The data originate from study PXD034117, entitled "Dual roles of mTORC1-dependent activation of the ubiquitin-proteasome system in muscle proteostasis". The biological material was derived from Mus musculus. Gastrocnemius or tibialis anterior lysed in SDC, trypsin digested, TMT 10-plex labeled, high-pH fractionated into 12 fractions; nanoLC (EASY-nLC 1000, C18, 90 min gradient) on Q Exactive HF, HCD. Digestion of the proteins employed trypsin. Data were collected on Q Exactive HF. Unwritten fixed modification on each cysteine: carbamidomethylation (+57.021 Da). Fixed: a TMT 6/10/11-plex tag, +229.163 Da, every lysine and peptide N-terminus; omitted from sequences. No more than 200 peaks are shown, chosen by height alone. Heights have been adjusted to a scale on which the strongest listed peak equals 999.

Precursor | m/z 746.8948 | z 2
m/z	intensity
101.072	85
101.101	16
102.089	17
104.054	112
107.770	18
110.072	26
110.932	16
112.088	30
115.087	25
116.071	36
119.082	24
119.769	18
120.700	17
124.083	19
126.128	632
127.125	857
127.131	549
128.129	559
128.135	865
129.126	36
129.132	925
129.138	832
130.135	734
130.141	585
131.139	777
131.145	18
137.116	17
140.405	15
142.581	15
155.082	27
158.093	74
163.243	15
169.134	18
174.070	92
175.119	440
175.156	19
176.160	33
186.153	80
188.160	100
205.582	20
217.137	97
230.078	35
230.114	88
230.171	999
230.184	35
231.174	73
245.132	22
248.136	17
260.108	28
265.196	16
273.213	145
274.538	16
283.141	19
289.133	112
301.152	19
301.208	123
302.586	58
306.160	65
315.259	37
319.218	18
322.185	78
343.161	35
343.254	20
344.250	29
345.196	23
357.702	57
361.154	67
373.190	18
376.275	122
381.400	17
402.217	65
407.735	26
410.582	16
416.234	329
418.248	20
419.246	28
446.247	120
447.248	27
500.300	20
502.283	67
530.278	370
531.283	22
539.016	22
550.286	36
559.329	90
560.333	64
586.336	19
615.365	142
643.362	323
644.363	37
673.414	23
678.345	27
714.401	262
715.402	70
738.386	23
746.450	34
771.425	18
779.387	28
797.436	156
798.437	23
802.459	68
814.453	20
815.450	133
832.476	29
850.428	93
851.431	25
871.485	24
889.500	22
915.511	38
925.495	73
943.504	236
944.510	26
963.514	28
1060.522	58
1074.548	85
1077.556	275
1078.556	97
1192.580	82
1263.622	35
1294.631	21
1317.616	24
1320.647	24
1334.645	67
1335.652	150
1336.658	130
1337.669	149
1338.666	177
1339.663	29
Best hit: ADNLATQMLMR
Reliability: 99%
Next best: none
Theoretical neutral mass: 1491.7741 Da
Matched intensity: 83%
Protein match: Sarcalumenin (Srl, Q7TQ48)
Location: 256-266
Assigned peaks: immonium Q 101.072 | immonium M 104.054 | immonium R-NH3 112.088 | reporter 126.128 | reporter 127.125 | reporter 127.131 | reporter 128.129 | reporter 128.135 | reporter 129.126 | reporter 129.132 | reporter 129.138 | reporter 130.135 | reporter 130.141 | reporter 131.139 | reporter 131.145 | y1-NH3 158.093 | y1 175.119 | internal ML-CO 217.137 | internal DN 230.078 | internal TQ 230.114 | intact tag 230.171 | intact tag 13C 231.174 | internal ML 245.132 | internal QM 260.108 | a1 273.213 | internal ATQ-H2O 283.141 | y2-NH3 289.133 | internal ATQ 301.152 | b1 301.208 | y2 306.160 | internal DNL 343.161 | internal TQM 361.154 | internal QML 373.190 | y3-NH3 402.217 | b2 416.234 | y3 419.246 | a3 502.283 | b3 530.278 | b3 13C 531.283 | y4 550.286 | a4 615.365 | b4 643.362 | b4 13C 644.363 | y5 678.345 | b5 714.401 | b5 13C 715.402 | precursor-NH3^2+ 738.386 | y6 779.387 | b6-H2O 797.436 | b6-H2O 13C 798.437 | b6 815.450 | y7 850.428 | y7 13C 851.431 | a7 915.511 | b7-H2O 925.495 | b7 943.504 | b7 13C 944.510 | y8 963.514 | y9-NH3 1060.522 | b8 1074.548 | y9 1077.556 | y9 13C 1078.556 | y10 1192.580